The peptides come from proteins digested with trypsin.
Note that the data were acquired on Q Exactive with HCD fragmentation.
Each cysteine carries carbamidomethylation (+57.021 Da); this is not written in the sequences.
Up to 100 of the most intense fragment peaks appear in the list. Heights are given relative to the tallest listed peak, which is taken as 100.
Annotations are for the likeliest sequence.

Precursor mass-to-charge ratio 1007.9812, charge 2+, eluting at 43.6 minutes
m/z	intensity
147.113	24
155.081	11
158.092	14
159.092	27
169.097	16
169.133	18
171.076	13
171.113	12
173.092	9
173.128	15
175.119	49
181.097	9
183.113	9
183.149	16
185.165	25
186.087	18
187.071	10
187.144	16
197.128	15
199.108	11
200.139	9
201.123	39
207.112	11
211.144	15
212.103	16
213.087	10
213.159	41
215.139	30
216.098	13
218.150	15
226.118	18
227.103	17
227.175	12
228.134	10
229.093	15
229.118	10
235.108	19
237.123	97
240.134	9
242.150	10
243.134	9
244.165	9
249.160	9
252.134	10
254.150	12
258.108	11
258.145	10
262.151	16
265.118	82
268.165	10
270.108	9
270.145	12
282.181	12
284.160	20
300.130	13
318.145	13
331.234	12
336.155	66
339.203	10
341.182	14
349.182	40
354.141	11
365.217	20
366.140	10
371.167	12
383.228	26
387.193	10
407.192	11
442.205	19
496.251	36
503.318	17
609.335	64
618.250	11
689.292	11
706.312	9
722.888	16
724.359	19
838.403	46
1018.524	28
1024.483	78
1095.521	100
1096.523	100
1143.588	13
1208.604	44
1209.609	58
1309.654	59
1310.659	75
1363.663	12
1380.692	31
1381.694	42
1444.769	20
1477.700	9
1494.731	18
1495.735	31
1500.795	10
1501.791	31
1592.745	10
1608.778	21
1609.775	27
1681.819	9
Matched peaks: 1096.523 = y9 M+1; 1095.521 = y9; 237.123 = a2; 265.118 = b2; 1024.483 = y8; 1310.659 = y11 M+1; 336.155 = b3; 609.335 = y5; 1309.654 = y11; 1209.609 = y10 M+1; 175.119 = y1; 838.403 = y7; 1208.604 = y10; 1381.694 = y12 M+1; 349.182 = y3; 201.123 = DL-28 internal; 496.251 = y4; 1495.735 = y13 M+1; 1380.692 = y12; 215.139 = TL internal; 1609.775 = y14 M+1; 159.092 = immonium W; 1608.778 = y14; 235.108 = YA internal; 724.359 = y6; 1494.731 = y13; 186.087 = AN internal; 262.151 = y2; 187.144 = TL-28 internal; 197.128 = TL-18 internal; 229.093 = NN internal; 158.092 = y1-17; 318.145 = b3-18; 300.130 = ANN internal; 371.167 = AANN internal; 1363.663 = y12-17; 155.081 = AT-18 internal; 618.250 = b6-17; 207.112 = YA-28 internal; 407.192 = b4; 689.292 = b7-17; 229.118 = DL internal; 173.092 = AT internal; 1477.700 = y13-17; 706.312 = b7
Sequence: TYAANNATLAWNDLFSSR 0.90
Modifications: none; Chemical formula: C89H131N25O29; Mass error: -3.3 ppm; Neutral mass: 2013.948 Da